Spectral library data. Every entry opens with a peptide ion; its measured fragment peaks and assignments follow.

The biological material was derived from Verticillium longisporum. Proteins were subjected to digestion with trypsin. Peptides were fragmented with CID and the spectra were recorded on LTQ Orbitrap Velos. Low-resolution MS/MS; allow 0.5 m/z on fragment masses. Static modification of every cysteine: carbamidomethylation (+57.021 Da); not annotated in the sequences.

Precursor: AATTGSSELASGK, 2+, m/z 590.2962
230.2, 165
244.2, 117
246.4, 129
291.3, 334 = y3
327.1, 165
329.9, 380
330.5, 108
343.3, 222
344.9, 142
361.3, 779
362.4, 150
371.3, 109
383.9, 113
402.6, 188
410.5, 118
415.0, 130
432.5, 143
443.3, 144
460.8, 127
464.1, 209
471.3, 129
472.1, 151
473.2, 108
475.7, 160
479.7, 144
480.7, 162
483.1, 145
486.5, 116
487.7, 196
489.4, 155
490.3, 102
497.5, 2430
501.1, 445
505.4, 127
510.2, 867 = y11-H2O^2+
511.4, 416
515.2, 150
516.3, 166
517.6, 142
519.2, 984 = y11^2+
520.1, 115
525.4, 1505
526.5, 244
528.5, 149
532.8, 150
536.5, 470
537.4, 451
538.6, 217
539.6, 121
540.7, 175
543.6, 118
544.9, 262
546.1, 720
547.2, 299
547.9, 161
549.3, 225
552.0, 338
553.2, 146
554.3, 289
555.3, 713
556.1, 475
557.3, 202
558.5, 490
559.6, 531
560.5, 268
562.3, 363
563.8, 2966
564.8, 668
566.6, 398
567.7, 887
568.8, 659
569.8, 242
571.7, 3188
572.6, 10000
573.4, 2139
574.4, 134
575.2, 162
576.8, 171
577.4, 257
578.2, 1060
580.8, 3188
581.5, 6934 = parent-H2O^2+
582.3, 112
621.0, 164
674.8, 163
676.5, 120
691.3, 396 = y7
705.3, 123
720.5, 150
753.9, 102
762.7, 119
778.4, 549 = y8
835.5, 837 = y9
853.6, 115
871.3, 157
889.4, 175
936.5, 386 = y10
958.7, 114
976.6, 136
1037.5, 133
Certainty: 99%